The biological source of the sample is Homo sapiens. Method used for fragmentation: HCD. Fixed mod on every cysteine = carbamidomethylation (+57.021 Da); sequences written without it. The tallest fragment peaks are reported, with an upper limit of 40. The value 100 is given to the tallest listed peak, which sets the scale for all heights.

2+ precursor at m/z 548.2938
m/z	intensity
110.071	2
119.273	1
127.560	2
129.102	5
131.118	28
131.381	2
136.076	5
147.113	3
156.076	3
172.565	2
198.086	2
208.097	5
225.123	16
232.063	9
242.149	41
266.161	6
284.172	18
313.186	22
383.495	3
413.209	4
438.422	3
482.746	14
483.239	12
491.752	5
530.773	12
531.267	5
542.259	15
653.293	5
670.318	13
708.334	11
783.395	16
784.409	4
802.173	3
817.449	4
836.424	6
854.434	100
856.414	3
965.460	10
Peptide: LQALQQ[+0.9840]EHK (98%)
Calculated mass: 1094.5720 Da | Precursor mass error: +0.9 ppm | Intensity explained: 74% | Bonds covered: 8 of 8
Assignments:
110.071	2	imm(H)
119.273	1	none
127.560	2	none
129.102	5	y1-H2O+
131.118	28	none
131.381	2	none
136.076	5	none
147.113	3	y1+
156.076	3	none
172.565	2	none
198.086	2	none
208.097	5	none
225.123	16	b2-NH3+
232.063	9	none
242.149	41	b2+
266.161	6	y2-H2O+
284.172	18	y2+
313.186	22	b3+
383.495	3	none
413.209	4	y3+
438.422	3	none
482.746	14	y8-H2O++
483.239	12	y8-NH3++
491.752	5	y8++
530.773	12	none
531.267	5	none
542.259	15	y4+
653.293	5	y5-NH3+
670.318	13	y5+
708.334	11	none
783.395	16	y6+
784.409	4	none
802.173	3	none
817.449	4	none
836.424	6	y7-H2O+
854.434	100	y7+
856.414	3	none
965.460	10	y8-NH3+